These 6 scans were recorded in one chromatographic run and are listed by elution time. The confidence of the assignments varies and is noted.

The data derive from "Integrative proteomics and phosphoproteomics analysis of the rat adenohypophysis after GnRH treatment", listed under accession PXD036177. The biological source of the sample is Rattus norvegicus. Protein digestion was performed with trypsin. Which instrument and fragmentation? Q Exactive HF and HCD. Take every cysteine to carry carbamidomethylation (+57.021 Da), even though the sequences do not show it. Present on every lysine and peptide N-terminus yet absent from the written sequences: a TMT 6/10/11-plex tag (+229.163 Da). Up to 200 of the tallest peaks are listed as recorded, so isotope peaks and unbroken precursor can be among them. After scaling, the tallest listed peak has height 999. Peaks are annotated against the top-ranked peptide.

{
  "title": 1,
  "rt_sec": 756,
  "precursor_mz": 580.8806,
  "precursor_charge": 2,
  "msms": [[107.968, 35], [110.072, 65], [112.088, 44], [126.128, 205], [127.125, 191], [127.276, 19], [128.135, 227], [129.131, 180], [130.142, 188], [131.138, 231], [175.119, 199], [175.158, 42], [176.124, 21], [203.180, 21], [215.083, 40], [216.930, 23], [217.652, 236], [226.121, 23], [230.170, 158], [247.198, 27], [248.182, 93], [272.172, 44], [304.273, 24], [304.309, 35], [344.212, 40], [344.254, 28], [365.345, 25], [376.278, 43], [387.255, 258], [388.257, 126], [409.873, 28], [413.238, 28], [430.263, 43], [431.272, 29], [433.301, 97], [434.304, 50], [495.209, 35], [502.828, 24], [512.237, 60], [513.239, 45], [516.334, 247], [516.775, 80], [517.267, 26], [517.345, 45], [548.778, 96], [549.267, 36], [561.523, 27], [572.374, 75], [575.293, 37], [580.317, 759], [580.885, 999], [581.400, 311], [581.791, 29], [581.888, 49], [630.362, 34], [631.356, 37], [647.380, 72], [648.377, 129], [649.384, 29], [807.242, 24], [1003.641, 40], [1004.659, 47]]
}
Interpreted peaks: no ion series assigned
Call: unknown

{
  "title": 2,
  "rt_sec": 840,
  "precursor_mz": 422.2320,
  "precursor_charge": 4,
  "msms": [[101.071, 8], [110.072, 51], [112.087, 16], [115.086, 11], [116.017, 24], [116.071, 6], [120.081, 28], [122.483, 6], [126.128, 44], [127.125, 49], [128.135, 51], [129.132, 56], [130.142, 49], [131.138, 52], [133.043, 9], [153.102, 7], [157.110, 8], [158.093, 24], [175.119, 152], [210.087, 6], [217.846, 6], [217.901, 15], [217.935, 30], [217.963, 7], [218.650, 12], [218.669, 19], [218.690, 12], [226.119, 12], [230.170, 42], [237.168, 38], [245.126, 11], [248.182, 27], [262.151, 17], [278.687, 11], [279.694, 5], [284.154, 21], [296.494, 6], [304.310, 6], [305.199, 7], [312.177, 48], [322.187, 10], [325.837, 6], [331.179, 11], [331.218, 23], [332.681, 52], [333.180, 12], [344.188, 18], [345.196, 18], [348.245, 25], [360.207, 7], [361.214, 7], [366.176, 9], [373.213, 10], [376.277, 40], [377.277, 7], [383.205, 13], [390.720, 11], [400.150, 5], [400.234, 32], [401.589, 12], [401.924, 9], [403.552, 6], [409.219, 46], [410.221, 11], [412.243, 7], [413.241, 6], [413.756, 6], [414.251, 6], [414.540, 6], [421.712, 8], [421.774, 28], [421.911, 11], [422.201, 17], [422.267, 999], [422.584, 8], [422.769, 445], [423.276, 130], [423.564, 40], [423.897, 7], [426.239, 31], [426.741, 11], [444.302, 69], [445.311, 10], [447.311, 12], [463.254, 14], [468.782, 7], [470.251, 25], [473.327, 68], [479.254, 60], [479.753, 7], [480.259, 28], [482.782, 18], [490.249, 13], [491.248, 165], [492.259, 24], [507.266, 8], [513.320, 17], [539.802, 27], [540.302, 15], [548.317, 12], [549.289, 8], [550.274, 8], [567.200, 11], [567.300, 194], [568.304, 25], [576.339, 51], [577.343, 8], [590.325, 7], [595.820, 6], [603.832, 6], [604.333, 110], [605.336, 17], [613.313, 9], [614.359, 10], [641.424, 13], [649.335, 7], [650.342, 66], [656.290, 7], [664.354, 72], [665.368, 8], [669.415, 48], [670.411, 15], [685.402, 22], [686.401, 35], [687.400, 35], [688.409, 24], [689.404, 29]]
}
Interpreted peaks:
101.071: Q immonium
110.072: H immonium
112.087: R-NH3 immonium
120.081: F immonium
126.128: reporter
127.125: reporter
128.135: reporter
129.132: reporter
130.142: reporter
131.138: reporter
157.110: y1-H2O
158.093: y1-NH3
175.119: y1
230.170: whole tag
245.126: y2-NH3
262.151: y2
322.187: b6+++
360.207: b7+++
390.720: b4++
409.219: y3
410.221: y3 isotope
426.239: b5++
426.741: b5++ isotope
482.782: b6++
539.802: b7++
540.302: b7++ isotope
603.832: b8++
Call: RQHEALNQAFSR [0.80]

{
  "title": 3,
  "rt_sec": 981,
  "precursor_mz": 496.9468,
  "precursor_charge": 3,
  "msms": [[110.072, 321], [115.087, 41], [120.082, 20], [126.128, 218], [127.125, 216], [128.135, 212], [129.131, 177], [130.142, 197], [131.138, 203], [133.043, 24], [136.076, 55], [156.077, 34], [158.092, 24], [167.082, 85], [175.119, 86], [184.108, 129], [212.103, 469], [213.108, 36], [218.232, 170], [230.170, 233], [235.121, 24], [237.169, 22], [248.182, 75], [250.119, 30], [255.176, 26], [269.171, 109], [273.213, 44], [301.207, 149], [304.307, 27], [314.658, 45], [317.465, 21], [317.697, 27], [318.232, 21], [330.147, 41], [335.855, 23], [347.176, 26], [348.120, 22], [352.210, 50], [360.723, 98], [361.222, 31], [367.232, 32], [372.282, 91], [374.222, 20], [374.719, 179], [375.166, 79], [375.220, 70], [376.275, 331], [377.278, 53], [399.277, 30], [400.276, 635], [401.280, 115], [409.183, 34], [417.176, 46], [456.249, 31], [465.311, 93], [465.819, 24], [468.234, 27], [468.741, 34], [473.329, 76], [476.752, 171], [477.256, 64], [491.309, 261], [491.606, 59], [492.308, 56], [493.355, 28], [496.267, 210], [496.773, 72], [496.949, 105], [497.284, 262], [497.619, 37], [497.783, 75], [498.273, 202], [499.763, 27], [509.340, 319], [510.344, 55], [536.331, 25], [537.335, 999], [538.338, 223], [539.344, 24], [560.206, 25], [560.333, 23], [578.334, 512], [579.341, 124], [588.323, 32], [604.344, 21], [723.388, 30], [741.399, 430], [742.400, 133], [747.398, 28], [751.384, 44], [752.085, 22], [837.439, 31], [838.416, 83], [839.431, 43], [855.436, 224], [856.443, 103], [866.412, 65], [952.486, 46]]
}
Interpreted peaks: no ion series assigned
Call: none found

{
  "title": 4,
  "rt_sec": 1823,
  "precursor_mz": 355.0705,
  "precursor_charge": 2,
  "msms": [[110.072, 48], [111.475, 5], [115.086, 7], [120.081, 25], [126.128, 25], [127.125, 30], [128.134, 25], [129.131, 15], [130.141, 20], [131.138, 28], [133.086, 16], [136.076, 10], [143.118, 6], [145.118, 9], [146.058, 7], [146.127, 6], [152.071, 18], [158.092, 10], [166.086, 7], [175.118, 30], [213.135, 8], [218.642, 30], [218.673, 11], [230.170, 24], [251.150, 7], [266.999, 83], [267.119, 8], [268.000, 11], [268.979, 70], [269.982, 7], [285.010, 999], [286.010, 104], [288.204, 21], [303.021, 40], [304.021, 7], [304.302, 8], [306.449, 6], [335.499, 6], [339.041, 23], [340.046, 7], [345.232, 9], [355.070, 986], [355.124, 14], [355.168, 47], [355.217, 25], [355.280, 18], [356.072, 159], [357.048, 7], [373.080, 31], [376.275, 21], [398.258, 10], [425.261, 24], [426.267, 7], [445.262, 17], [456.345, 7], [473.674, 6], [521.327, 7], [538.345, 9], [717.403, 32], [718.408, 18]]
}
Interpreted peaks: no ion series assigned
Call: none found

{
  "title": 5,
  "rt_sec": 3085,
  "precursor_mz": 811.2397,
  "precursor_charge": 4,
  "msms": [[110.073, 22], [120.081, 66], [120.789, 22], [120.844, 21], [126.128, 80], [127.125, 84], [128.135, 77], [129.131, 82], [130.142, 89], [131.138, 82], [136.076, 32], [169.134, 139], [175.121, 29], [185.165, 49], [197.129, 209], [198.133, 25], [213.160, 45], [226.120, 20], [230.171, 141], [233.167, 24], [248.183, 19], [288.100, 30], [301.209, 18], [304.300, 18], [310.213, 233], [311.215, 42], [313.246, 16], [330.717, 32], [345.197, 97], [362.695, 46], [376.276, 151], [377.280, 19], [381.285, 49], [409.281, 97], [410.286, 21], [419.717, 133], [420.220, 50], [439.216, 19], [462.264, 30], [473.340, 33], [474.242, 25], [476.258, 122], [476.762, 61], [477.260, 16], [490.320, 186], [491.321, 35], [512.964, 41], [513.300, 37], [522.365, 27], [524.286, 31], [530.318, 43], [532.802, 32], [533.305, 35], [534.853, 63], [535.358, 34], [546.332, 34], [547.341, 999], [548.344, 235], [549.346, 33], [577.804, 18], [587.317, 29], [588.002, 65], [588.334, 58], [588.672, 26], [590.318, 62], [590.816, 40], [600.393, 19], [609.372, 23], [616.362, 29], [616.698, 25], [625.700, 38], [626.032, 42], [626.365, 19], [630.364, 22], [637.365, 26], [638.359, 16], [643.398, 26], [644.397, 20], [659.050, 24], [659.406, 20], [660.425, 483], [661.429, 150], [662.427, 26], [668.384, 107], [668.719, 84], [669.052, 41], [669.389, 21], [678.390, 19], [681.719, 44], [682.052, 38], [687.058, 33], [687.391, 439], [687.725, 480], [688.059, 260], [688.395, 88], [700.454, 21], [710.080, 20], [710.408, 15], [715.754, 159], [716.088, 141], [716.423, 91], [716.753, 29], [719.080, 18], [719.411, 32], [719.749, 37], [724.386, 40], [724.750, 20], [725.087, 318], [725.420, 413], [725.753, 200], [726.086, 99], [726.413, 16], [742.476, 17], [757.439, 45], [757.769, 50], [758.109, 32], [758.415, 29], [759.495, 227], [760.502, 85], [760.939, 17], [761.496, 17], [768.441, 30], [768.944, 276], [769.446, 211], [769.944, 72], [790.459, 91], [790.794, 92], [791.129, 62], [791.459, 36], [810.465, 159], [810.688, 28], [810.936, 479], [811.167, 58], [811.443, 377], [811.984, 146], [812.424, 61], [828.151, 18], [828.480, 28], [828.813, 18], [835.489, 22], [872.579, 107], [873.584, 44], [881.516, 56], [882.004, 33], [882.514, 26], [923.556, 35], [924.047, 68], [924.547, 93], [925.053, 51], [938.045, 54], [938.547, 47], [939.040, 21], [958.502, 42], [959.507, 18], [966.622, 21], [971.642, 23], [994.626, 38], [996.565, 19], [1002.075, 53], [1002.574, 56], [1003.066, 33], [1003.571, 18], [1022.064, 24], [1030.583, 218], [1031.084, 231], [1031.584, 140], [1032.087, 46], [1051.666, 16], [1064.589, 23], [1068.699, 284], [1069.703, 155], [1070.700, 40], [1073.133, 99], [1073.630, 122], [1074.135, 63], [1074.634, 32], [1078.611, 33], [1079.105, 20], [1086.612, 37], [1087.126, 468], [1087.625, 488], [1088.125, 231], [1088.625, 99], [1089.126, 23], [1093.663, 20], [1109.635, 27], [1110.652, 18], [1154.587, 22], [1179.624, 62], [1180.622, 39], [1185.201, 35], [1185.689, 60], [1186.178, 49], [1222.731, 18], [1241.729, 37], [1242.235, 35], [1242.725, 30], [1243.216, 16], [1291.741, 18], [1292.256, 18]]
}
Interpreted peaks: no ion series assigned
Call: none found

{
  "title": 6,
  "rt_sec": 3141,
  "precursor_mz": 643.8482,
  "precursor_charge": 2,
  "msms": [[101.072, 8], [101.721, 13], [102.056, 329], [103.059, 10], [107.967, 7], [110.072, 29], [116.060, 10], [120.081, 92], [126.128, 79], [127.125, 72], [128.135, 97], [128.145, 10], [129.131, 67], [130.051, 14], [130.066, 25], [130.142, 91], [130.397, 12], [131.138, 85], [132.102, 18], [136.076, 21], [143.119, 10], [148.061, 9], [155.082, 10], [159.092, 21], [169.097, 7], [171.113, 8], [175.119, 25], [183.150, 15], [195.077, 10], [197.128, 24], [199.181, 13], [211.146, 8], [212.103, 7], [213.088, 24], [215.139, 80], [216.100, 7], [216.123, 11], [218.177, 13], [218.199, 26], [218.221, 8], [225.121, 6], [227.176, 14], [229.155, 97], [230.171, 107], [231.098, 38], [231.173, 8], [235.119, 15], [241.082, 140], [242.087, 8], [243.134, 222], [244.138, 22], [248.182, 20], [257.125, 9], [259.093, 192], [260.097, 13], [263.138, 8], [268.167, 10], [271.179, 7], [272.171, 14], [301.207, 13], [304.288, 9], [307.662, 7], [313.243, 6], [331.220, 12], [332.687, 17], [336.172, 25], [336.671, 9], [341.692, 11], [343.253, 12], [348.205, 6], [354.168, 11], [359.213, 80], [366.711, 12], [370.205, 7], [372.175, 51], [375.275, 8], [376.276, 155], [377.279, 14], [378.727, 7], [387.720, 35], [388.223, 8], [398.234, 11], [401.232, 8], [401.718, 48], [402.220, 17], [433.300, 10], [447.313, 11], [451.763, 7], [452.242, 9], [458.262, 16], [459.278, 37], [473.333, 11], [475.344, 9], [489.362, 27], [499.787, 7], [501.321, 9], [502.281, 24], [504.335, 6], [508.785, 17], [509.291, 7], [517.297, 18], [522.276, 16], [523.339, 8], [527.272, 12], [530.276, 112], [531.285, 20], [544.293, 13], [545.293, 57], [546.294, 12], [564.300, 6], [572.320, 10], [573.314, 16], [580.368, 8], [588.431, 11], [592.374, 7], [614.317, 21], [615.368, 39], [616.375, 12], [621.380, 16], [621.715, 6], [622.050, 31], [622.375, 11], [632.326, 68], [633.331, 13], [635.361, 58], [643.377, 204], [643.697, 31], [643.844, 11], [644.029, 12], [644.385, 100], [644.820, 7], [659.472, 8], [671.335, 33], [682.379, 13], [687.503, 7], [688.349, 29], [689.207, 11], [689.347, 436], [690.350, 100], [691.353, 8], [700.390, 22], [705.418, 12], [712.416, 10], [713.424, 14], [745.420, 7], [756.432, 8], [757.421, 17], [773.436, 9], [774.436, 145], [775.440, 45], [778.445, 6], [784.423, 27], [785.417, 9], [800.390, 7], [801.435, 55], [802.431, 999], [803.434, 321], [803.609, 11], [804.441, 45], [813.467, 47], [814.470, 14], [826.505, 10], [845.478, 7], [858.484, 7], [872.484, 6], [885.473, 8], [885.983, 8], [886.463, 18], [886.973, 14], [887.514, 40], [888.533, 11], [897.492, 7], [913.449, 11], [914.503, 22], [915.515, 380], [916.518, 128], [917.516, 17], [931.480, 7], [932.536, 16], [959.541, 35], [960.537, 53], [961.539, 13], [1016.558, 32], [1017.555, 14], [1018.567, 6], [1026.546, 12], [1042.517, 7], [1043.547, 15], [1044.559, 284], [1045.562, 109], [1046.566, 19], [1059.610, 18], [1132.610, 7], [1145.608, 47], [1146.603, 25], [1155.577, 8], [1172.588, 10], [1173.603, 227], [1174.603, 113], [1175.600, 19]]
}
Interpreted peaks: no ion series assigned
Call: unknown